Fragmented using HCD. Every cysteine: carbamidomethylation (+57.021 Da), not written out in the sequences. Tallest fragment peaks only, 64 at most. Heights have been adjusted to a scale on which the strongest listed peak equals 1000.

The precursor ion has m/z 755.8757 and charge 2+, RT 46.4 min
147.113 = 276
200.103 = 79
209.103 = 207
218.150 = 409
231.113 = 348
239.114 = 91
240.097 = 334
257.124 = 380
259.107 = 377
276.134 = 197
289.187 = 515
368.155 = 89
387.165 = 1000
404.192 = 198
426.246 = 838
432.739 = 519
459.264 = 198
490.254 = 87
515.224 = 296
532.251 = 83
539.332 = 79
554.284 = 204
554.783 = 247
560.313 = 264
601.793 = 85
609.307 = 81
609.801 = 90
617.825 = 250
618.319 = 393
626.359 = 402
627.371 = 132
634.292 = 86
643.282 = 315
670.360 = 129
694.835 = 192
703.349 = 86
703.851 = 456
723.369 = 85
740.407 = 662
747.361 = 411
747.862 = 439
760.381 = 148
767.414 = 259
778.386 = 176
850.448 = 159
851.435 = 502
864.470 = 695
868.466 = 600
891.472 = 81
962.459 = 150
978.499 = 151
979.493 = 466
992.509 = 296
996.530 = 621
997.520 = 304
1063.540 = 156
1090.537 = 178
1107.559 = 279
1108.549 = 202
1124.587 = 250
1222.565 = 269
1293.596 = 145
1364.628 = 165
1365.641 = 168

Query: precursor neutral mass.
1509.737 Da; that is (m/z − 1.00728) times 2.

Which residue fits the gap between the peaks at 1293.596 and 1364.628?
A difference of 71.032 is observed; it matches alanine (A), residue mass 71.037.

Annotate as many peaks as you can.
b3: 387.165
y4: 426.246
y7: 740.407
y9: 996.530
y8: 868.466
y3: 289.187
y8-NH3: 851.435
y9-NH3: 979.493
prec-NH3++ iso1: 747.862
prec-NH3++: 747.361
y2: 218.150
y6: 626.359
y11-NH3++: 618.319
internal QQ: 257.124
b2: 259.107
a2: 231.113
b5: 643.282
b4: 515.224
y10-NH3: 1107.559
y1: 147.113
b10: 1222.565
y11-H2O++: 617.825
y10: 1124.587
y10-NH3++ iso1: 554.783
internal HA: 209.103
y10-NH3++: 554.284
internal FQQ: 404.192
internal FQ: 276.134
b12 iso1: 1365.641
b12: 1364.628
y8-H2O: 850.448
y9-H2O: 978.499
b11: 1293.596
y9-NH3++: 490.254
y7-NH3: 723.369
internal FQQQ: 532.251
y5: 539.332

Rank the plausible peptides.
[Gln->pyro-Glu]-QFQQQQNSIHAAK
Match confidence: 99%
Runners-up: none close

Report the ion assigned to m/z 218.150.
Peak at m/z 218.150, assigned y2: the last 2 residues (AK), charge 1+.